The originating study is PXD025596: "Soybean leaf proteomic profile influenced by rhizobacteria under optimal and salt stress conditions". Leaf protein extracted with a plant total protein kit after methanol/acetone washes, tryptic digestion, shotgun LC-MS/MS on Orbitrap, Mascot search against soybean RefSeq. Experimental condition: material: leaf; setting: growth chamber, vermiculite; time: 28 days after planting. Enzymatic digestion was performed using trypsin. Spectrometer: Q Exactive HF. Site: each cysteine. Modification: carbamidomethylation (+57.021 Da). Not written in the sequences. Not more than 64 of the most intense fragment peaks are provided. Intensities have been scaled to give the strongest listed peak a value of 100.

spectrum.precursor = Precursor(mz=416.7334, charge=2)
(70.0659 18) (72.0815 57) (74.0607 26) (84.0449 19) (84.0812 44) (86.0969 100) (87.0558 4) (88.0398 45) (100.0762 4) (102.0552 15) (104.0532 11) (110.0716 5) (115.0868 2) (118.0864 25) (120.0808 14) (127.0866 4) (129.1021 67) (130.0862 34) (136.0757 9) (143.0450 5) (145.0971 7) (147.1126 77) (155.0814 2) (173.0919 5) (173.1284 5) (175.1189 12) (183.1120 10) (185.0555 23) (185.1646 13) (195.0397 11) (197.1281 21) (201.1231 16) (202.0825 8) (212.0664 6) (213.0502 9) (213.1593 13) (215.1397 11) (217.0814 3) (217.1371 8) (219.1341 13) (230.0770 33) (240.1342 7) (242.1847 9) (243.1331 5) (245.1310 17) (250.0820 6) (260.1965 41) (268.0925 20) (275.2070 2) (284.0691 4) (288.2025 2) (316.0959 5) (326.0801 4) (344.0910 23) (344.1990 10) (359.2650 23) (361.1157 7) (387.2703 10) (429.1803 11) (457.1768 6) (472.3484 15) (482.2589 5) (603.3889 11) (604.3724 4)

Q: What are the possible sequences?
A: DNMLVLK
Match probability: 99%

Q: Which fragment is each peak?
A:
* 72.08 = V immonium
* 84.08 = K-NH3 immonium
* 86.10 = L/I immonium
* 87.06 = N immonium
* 88.04 = a1
* 104.05 = M immonium
* 129.10 = y1-H2O
* 130.09 = y1-NH3
* 147.11 = y1
* 185.16 = int. LV-CO
* 202.08 = a2
* 212.07 = b2-H2O
* 213.05 = b2-NH3
* 213.16 = int. LV
* 217.14 = int. ML-CO
* 230.08 = b2
* 242.18 = y2-H2O
* 245.13 = int. ML
* 260.20 = y2
* 344.09 = b3-NH3
* 344.20 = int. MLV
* 359.27 = y3
* 361.12 = b3
* 457.18 = b4-NH3
* 472.35 = y4
* 603.39 = y5